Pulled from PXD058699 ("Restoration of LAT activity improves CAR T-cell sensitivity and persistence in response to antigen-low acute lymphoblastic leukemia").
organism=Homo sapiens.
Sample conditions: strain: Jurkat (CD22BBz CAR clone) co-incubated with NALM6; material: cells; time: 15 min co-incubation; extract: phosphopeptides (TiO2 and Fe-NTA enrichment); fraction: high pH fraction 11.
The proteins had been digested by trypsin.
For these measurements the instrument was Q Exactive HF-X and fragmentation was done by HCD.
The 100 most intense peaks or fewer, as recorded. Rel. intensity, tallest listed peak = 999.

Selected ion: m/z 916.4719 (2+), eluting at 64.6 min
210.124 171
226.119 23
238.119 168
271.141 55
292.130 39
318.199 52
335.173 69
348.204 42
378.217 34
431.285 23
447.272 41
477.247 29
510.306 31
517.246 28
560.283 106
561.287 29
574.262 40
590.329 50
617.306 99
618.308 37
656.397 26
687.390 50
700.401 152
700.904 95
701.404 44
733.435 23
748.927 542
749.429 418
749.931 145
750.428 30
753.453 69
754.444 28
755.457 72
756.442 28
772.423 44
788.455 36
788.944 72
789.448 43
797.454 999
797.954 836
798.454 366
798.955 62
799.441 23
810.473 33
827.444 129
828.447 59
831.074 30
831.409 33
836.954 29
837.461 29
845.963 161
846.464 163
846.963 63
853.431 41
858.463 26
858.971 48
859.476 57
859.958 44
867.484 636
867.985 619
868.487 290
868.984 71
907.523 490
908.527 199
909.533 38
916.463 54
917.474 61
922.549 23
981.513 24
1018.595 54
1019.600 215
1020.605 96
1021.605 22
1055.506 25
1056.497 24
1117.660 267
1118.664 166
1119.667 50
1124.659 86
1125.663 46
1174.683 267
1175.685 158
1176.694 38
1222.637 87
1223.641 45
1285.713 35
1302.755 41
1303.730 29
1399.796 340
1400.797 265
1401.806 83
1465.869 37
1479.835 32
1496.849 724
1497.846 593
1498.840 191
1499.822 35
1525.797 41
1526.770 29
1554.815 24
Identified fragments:
318.199 → y2
431.285 → y3
656.397 → y6
753.453 → y7
810.473 → y8
907.523 → y9
1117.660 → y11
1174.683 → y12
1399.796 → y14
700.401 → y14^2
1496.849 → y15
748.927 → y15^2
797.454 → y16^2
1285.713 → y13-17
788.944 → y16-17^2
238.119 → b3-98
335.173 → b4-98
560.283 → b6-98
617.306 → b7-98
827.444 → b9-98
981.513 → b11-98
867.484 → p-98^2
226.119 → int(PQ)
477.247 → int(PPPQG)
590.329 → int(PPQGPL)
561.287 → b6-98 13C
618.308 → b7-98 13C
700.904 → y14^2 13C
701.404 → y14^2 13C2
749.429 → y15^2 13C
749.931 → y15^2 13C2
750.428 → y15^2 13C3
789.448 → y16-17^2 13C
797.954 → y16^2 13C
798.454 → y16^2 13C2
798.955 → y16^2 13C3
828.447 → b9-98 13C
867.985 → p-98^2 13C
868.487 → p-98^2 13C2
868.984 → p-98^2 13C3
908.527 → y9 13C
909.533 → y9 13C2
1118.664 → y11 13C
1119.667 → y11 13C2
1175.685 → y12 13C
1176.694 → y12 13C2
1400.797 → y14 13C
1401.806 → y14 13C2
1497.846 → y15 13C
1498.840 → y15 13C2
Putative peptide: AS[Phospho]PPPQGPLPGPPGALHR[Label:13C(6)]
Estimated confidence: confident
Runners-up: none
Theoretical neutral mass: 1830.9237 Da | Precursor mass error: +3.0 ppm | Explained intensity: 80% | Bond coverage: 11 of 17 | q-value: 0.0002 | Source protein: OTU domain-containing protein 5 (OTUD5, Q96G74) | Position in protein: 63-80 | Taxon: Homo sapiens